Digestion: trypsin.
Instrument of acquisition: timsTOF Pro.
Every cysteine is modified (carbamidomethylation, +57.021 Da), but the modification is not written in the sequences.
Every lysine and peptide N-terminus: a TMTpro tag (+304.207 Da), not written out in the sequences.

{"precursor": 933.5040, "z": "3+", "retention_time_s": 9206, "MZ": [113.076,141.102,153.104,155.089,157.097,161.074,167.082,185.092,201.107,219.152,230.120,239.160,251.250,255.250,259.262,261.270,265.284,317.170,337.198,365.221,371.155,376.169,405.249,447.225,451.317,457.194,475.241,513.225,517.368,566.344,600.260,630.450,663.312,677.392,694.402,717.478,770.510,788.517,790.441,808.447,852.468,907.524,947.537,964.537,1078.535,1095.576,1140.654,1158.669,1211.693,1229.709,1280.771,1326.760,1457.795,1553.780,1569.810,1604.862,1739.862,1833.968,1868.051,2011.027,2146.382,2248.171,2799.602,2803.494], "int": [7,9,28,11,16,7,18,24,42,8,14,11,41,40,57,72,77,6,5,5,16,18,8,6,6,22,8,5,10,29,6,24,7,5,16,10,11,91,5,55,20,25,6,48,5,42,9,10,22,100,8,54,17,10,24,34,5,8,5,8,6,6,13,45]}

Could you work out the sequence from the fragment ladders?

The 3+ precursor ion, m/z 933.5040, has neutral mass 2797.490 Da.

y fragments, read from the C-terminus, starting with one water and one proton (19.018):
y1 451.317: +432.299 = K(+304.21)
y2 566.344: +115.027 = D
y3 694.402: +128.058 = Q
y4 808.447: +114.045 = N
y5 907.524: +99.077 = V
y6 964.537: +57.013 = G
y7 1095.576: +131.039 = M
y? 1569.810: +474.234 = a gap (residues unknown)
MH+ exceeds the last y ion by 1228.69, corresponding to a gap (residues unknown)

b series from the N-terminal end, starting value H+ (1.007):
b2 517.368: +516.361 = a gap that could be L/I + V, after taking off the terminal +304.21
b3 630.450: +113.082 = L/I
b4 717.478: +87.028 = S
b5 788.517: +71.039 = A
b? 1158.669: +370.152 = a gap (residues unknown)
b? 1229.709: +71.040 = A
b? 1326.760: +97.051 = P
b? 1457.795: +131.035 = M
b? 1604.862: +147.067 = F

Given the precursor mass, the b ion at 1604.862 and the y ion at 1095.576 break bonds that are 99.07 apart: V

Result: (516.361 Da)LSA(370.152 Da)APMFVMGVNQDK, incomplete where a mass is shown. Mass does not tell L from I, so L stands for either.

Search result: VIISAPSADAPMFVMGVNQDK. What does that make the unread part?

(tmtpro)-VI weighs 516.360, for the gap of 516.361.
PSAD weighs 370.149, for the gap of 370.152.
Calculated mass 2797.500 Da; observed 2797.490 Da.

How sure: 99%
Annotated peaks:
1229.709: b10
788.517: b5
808.447: y4
1326.760: b11
964.537: y6
1095.576: y7
1604.862: b13
566.344: y2
907.524: y5
1569.810: y11
630.450: b3
185.092: PS internal
1211.693: b10-18
167.082: PS-18 internal
376.169: PMF internal
1457.795: b12
157.097: GV internal
371.155: PSAD internal
694.402: y3
770.510: b5-18
517.368: b2
717.478: b4
1158.669: b9
1140.654: b9-18
451.317: y1
1078.535: y7-17
790.441: y4-18